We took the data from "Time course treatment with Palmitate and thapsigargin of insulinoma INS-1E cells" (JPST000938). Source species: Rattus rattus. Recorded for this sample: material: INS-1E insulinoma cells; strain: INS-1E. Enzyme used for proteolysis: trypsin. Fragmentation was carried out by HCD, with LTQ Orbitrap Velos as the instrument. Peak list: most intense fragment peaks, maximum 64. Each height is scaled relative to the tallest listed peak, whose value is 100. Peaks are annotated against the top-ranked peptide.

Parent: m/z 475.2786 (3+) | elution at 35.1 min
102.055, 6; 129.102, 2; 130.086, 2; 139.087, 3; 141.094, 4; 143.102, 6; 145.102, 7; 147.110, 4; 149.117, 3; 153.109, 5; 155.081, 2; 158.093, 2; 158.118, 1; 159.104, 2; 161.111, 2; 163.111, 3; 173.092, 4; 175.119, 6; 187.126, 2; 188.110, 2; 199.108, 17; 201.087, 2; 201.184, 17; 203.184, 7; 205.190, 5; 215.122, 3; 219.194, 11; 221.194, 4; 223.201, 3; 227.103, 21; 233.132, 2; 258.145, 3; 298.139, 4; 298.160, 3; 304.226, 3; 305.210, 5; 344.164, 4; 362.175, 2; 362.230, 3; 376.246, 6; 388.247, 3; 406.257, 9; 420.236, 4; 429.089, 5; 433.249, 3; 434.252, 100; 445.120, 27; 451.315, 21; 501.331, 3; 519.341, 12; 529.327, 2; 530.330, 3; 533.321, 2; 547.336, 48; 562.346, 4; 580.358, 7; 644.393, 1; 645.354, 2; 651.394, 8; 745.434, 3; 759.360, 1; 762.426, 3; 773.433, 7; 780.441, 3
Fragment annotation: y(1) = 451.315, y(2) = 580.358, y(3) = 651.394, y(4) = 780.441, b(1) = 434.252, b(2) = 547.336, b(3) = 644.393, b(4) = 773.433, y(2)-H2O = 562.346, y(4)-H2O = 762.426, b(2)-H2O = 529.327, a(1) = 406.257, a(2) = 519.341, a(4) = 745.434, int(EA-CO) = 173.092, int(PE-CO) = 199.108, int(EA) = 201.087, int(PE) = 227.103, int(PEA) = 298.139, imm E = 102.055, cleaved tag = 305.210
Possible peptides:
#1 [iTRAQ8plex]-ELPEAEK[iTRAQ8plex] (prob. 0.99)
Mods: an iTRAQ 8-plex tag on the N-terminus and an iTRAQ 8-plex tag on K7
Molecular formula: C49[13C]14H106N14[15N]2O20
Calculated monoisotopic mass: 1422.8180 Da
Precursor error: -2.8 ppm
Explained intensity: 61%
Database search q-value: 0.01
Residues the ladder does not order: none